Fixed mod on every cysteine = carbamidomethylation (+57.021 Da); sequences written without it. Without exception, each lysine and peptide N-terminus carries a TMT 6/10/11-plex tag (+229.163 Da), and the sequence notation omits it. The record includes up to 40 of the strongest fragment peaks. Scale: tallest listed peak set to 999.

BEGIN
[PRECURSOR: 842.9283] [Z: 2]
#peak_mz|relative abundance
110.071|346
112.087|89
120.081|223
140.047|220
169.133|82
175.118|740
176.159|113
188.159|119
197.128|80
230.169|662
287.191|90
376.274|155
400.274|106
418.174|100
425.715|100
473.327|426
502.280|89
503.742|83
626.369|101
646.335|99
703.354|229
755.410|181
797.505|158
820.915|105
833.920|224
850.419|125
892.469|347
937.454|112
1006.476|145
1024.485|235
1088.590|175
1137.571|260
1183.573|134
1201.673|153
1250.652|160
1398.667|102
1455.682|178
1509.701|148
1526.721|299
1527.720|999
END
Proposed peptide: GGGTGSGFSSLLMER
Confidence in the match: 99%
Modifications: only the fixed ones
Formula: C68[13C]4H118N19[15N]O24S
Calculated mass: 1683.8453 Da
Mass error: -1.9 ppm
Share of listed intensity explained: 45%
Cleavages seen: 10 of 14
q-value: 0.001
Cleavage: one end was not made by the enzyme
Interpreted peaks: 112.087: imm R-17, 120.081: imm F, 175.118: y1, 230.169: intact tag, 287.191: b1, 418.174: y3-17, 502.280: b4, 646.335: b6, 703.354: b7, 833.920: prec-18^2+, 850.419: b8, 937.454: b9, 1006.476: b10-18, 1024.485: b10, 1137.571: b11, 1183.573: y11, 1250.652: b12, 1398.667: y14

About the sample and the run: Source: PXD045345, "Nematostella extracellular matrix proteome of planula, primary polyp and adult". The analysed material came from Nematostella vectensis. The sample: material: decellularized mesoglea (extracellular matrix). Enzyme used for proteolysis: trypsin. Acquired on Q Exactive.